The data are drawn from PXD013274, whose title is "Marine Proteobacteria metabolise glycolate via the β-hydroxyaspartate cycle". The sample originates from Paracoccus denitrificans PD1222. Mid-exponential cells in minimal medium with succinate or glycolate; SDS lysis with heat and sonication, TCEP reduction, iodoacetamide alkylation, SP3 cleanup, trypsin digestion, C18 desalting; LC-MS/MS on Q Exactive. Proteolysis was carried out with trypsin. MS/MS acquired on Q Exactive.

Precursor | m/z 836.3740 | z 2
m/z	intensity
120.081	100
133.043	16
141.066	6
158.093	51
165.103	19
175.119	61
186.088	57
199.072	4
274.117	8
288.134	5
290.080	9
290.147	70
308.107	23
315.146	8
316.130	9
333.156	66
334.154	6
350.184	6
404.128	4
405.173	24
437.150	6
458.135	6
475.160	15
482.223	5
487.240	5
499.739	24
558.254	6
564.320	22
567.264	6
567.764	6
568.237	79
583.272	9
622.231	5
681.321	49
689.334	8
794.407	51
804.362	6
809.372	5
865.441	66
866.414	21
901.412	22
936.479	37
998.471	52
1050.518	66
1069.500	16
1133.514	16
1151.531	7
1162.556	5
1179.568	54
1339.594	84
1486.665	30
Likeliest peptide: NAFC(cam)ENAALIYDDR (prob. 99%)
Modified residues: carbamidomethylation on C4
Molecular formula: C71H106N20O25S
Mass error: -1.4 ppm
Cleavages seen: 12 of 13
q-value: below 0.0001
Protein's organism: Paracoccus denitrificans
Residues the ladder does not order: N1-A2
Peak identities: {"120.081": "imm. F", "133.043": "imm. C(cam)", "158.093": "a2", "175.119": "y1", "186.088": "b2", "290.080": "C(cam)E internal", "290.147": "y2", "308.107": "FC(cam) internal", "315.146": "b3-18", "316.130": "b3-17", "333.156": "b3", "405.173": "y3", "437.150": "FC(cam)E internal", "475.160": "C(cam)ENA internal", "568.237": "y4", "622.231": "b5", "681.321": "y5", "794.407": "y6", "865.441": "y7", "936.479": "y8", "1050.518": "y9", "1179.568": "y10", "1339.594": "y11", "1486.665": "y12"}
Apparently also in the isolation window: TPEGPTPEGPSTVADAPPDNWVDR (3+), giving b5 482.223, b6 583.272, y5 689.334, y6 804.362, b8 809.372, y7 901.412, y8 998.471